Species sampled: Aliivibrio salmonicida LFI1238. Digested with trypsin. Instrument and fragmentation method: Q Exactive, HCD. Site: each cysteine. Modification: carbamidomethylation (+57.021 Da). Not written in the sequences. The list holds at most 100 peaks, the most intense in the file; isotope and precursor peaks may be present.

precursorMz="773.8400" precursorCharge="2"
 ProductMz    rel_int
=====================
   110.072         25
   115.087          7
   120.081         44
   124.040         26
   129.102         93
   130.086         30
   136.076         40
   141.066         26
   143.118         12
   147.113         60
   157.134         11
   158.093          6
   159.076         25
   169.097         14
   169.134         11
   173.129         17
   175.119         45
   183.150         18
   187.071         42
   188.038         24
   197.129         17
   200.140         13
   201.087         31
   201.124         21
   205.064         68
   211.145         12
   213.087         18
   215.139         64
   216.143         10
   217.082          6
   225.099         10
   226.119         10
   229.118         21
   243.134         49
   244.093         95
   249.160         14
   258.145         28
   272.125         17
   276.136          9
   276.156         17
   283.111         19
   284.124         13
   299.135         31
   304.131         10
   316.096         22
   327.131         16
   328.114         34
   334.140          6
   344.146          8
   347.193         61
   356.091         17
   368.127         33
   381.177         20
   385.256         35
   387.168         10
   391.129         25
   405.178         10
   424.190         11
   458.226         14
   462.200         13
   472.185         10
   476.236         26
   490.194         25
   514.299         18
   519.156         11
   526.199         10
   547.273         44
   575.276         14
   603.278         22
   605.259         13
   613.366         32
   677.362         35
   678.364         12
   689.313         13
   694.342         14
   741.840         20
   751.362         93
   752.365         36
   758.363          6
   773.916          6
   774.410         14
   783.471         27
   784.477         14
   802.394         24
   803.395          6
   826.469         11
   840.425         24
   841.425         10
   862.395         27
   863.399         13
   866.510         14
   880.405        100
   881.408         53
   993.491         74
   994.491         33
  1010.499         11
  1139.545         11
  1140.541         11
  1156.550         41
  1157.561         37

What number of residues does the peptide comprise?
A total of 14 residues.

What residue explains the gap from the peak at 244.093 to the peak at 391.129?
The gap comes to 147.036. The residue that fits is methionine (M) with oxidation, residue mass 147.035.

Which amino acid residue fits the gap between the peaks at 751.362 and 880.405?
The gap is 129.043, which matches glutamate (E), residue mass 129.043.

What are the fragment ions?
y1 +K 147.113; y2 +E 276.156; y3 +A 347.193; y4 +E 476.236; y5 +A 547.273; y6 +F 694.342; y7 +G 751.362; y8 +E 880.405; y9 +L 993.491; y10 +Y 1156.550; b2 +GE 187.071; b3 +G 244.093; b4 +M(+15.99) 391.129; y1-H2O 129.102; y1-NH3 130.086; y2-H2O 258.145; y4-H2O 458.226; y8-H2O 862.395; b4-CH4SO 327.131; b5-CH4SO 490.194; b6-CH4SO 603.278; a2 159.076; precursor-CH4SO^2 741.840; int(AEA) 272.125; int(GFA) 276.136; int(EGF) 334.140; int(GM(+15.99)Y) 368.127; int(EGFA) 405.178; int(M(+15.99)YL) 424.190; Imm-F 120.081; Imm-Y 136.076; y7 M+1 752.365; y8-H2O M+1 863.399; y8 M+1 881.408; y9 M+1 994.491; y10 M+1 1157.561

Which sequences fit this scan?
GEGM(+15.99)YLEGFAEAEK (prob. 0.99)

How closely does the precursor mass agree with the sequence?
The m/z should be 773.8401 in theory, so the error is -0.2 ppm.

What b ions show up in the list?
b2, b3 and b4.